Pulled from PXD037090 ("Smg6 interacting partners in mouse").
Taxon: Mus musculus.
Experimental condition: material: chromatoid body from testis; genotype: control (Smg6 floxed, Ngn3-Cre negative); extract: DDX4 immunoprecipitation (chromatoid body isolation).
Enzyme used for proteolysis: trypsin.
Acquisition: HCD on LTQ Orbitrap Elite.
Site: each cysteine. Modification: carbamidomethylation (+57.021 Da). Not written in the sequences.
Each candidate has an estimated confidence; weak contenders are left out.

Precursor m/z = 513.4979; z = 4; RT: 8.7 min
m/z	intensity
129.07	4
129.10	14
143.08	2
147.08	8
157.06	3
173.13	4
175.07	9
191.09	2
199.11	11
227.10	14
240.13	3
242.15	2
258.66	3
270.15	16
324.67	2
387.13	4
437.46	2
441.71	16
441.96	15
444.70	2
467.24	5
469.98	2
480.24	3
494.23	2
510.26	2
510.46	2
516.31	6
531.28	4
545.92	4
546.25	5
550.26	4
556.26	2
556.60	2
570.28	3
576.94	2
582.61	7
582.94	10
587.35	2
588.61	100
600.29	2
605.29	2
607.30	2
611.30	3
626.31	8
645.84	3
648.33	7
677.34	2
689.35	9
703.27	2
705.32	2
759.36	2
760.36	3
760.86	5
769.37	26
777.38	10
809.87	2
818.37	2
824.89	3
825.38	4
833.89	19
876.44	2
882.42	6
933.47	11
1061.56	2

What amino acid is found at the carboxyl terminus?
K (lysine).

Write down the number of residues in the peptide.
The peptide is 18 residues long.

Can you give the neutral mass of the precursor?
From (m/z − 1.00728) × 4 we get 2049.962 Da.

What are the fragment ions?
ion	m/z
y1-H2O	129.10
a2	147.08
b2-H2O	157.06
b2	175.07
PE-CO internal	199.11
PE internal	227.10
b3-H2O	270.15
y5^2	324.67
PEC internal	387.13
y15^4	441.71
y15^4 iso1	441.96
y8^2	467.24
y16^4	469.98
y9^2	531.28
y14^3	556.26
y14^3 iso1	556.60
y15^3	588.61
y16^3	626.31
y11^2	645.84
y5	648.33
y12^2	689.35
PECSTQ internal	703.27
y6-H2O	759.36
y13-H2O^2	760.36
y13-NH3^2	760.86
y13^2	769.37
y6	777.38
y14-H2O^2	824.89
y14-NH3^2	825.38
y14^2	833.89
y7	876.44
y15^2	882.42
y8	933.47
y9	1061.56

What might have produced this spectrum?
SSLPECSTQKGVESEREK
Chance of being right: 99%